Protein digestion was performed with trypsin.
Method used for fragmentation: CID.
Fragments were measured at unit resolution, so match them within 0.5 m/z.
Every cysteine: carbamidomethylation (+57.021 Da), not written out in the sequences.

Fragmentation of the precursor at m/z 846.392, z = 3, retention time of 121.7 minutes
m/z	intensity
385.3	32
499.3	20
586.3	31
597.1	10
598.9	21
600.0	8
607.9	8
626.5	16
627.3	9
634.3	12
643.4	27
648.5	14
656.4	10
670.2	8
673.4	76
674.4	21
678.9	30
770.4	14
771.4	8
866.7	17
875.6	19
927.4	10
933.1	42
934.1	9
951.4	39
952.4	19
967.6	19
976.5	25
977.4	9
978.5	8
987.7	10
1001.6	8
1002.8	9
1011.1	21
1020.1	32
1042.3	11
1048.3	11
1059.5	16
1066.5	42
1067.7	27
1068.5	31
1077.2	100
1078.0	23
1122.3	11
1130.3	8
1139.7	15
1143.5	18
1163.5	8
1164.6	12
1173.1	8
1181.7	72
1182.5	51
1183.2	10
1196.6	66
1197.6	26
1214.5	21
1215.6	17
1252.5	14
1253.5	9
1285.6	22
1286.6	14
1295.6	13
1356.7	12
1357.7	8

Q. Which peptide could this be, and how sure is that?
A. YDWVIHLDTAAADDYDSSNPIR, probability 99%

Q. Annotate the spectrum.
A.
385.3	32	y3
499.3	20	y4
586.3	31	y5
597.1	10	?
598.9	21	?
600.0	8	?
607.9	8	b10²⁺
626.5	16	?
627.3	9	?
634.3	12	b11-H2O²⁺
643.4	27	b11²⁺
648.5	14	?
656.4	10	?
670.2	8	?
673.4	76	y6
674.4	21	y6 iso1
678.9	30	b12²⁺
770.4	14	y7-H2O
771.4	8	?
866.7	17	?
875.6	19	b15²⁺
927.4	10	b7
933.1	42	b16²⁺
934.1	9	?
951.4	39	y8
952.4	19	y8 iso1
967.6	19	b17-H2O²⁺
976.5	25	b17²⁺
977.4	9	?
978.5	8	?
987.7	10	y18²⁺
1001.6	8	?
1002.8	9	?
1011.1	21	b18-H2O²⁺
1020.1	32	b18²⁺
1042.3	11	b8
1048.3	11	?
1059.5	16	?
1066.5	42	y9
1067.7	27	?
1068.5	31	?
1077.2	100	b19²⁺
1078.0	23	?
1122.3	11	?
1130.3	8	y20²⁺
1139.7	15	?
1143.5	18	b9
1163.5	8	y10-H2O
1164.6	12	?
1173.1	8	b21-H2O²⁺
1181.7	72	y10
1182.5	51	y10 iso1
1183.2	10	?
1196.6	66	b10-H2O
1197.6	26	b10-H2O iso1
1214.5	21	b10
1215.6	17	b10 iso1
1252.5	14	y11
1253.5	9	y11 iso1
1285.6	22	b11
1286.6	14	b11 iso1
1295.6	13	?
1356.7	12	b12
1357.7	8	b12 iso1

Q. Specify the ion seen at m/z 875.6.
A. m/z 875.6, ion b15²⁺, the first 15 residues (YDWVIHLDTAAADDY), charge 2+.

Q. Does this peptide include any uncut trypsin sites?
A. Zero missed sites.